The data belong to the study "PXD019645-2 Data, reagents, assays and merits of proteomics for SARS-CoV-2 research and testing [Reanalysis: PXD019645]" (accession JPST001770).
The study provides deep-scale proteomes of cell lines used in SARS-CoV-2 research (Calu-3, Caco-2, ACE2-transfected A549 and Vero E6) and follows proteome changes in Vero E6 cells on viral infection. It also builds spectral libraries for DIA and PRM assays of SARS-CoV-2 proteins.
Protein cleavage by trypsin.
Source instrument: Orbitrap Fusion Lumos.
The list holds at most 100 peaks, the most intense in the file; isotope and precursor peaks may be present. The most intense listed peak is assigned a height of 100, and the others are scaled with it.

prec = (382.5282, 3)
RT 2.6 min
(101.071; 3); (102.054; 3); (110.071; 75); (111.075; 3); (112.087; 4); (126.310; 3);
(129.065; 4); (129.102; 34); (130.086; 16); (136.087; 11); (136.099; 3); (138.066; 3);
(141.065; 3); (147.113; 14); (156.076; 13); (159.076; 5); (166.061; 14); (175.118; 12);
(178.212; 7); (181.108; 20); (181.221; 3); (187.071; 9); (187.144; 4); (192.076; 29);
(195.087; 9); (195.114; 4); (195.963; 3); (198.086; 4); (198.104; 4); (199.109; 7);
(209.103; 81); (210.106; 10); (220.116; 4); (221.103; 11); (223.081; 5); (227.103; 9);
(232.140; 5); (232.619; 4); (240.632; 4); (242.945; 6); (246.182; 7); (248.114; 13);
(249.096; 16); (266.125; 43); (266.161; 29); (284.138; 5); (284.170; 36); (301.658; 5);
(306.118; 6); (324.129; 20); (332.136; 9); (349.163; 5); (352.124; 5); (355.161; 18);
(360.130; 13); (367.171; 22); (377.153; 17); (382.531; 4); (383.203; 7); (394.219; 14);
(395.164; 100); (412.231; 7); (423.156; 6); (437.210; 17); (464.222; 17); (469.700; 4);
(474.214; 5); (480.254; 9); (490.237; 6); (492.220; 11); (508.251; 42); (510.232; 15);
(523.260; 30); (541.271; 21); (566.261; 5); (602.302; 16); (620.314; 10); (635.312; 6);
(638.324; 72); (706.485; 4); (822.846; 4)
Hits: {"AHGELPEQHK": "99%"}
Molecular formula: C49H76N16O16
Bond coverage: 8 of 9
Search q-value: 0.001
Observed mass: 1144.563 Da
Order taken from the database: A1-H2
Fragment matches: b4 = 395.164 | b2 = 209.103 | imm H = 110.071 | y5 = 638.324 | b3 = 266.125 | b5 = 508.251 | y2 = 284.170 | y1-H2O = 129.102 | y4-H2O = 523.260 | y2-H2O = 266.161 | a4 = 367.171 | y4 = 541.271 | int. HGE = 324.129 | a2 = 181.108 | int. PEQ = 355.161 | int. HGEL = 437.210 | b4-H2O = 377.153 | y1-NH3 = 130.086 | y3-H2O = 394.219 | y1 = 147.113 | b3-H2O = 248.114 | int. PEQH = 492.220 | y5-H2O = 620.314 | b2 13C = 210.106 | int. GE = 187.071 | int. HG = 195.087 | int. PE = 227.103 | a5 = 480.254 | int. PE-CO = 199.109 | y3 = 412.231 | int. HGE-H2O = 306.118 | b5-H2O = 490.237 | int. GE-CO = 159.076 | y3-NH3(2+) = 198.104 | b4(2+) = 198.086 | imm E = 102.054 | imm Q = 101.071 | imm H 13C = 111.075